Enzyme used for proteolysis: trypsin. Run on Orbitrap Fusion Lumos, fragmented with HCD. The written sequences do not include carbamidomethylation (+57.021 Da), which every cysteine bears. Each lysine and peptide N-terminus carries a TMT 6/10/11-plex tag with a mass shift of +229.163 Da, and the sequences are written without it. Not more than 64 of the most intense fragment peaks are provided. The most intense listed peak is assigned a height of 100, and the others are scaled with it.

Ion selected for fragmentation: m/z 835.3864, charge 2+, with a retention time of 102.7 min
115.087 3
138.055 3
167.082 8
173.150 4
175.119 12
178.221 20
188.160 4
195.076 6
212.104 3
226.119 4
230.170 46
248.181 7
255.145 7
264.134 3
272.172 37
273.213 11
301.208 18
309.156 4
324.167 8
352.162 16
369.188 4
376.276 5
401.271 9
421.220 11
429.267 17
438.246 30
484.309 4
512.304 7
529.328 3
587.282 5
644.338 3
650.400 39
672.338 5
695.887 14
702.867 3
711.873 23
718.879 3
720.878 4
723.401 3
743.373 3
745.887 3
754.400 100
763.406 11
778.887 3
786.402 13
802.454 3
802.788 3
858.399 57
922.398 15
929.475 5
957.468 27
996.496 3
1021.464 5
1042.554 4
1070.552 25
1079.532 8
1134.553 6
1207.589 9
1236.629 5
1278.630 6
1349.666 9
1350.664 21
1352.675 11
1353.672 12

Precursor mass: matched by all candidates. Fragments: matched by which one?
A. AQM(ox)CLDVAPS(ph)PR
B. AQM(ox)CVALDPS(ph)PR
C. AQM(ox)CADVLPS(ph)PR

It is C, AQM(ox)CADVLPS(ph)PR. Matching the b and y ions to the spectrum gives 5 for A, 5 for B and 7 for C.

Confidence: confident
Assignments: 858.399 b6-CH4SO, 230.170 whole tag, 650.400 y6-H3PO4, 272.172 y2, 438.246 y4-H3PO4, 957.468 b7-CH4SO, 1070.552 b8-CH4SO, 301.208 b1, 429.267 b2, 922.398 b6, 786.402 prec-H3PO4++, 175.119 y1, 273.213 a1, 401.271 a2, 255.145 y2-NH3, 512.304 b3-CH4SO, 1134.553 b8, 672.338 b4-CH4SO, 1021.464 b7, 743.373 b5-CH4SO, 996.496 y9-H3PO4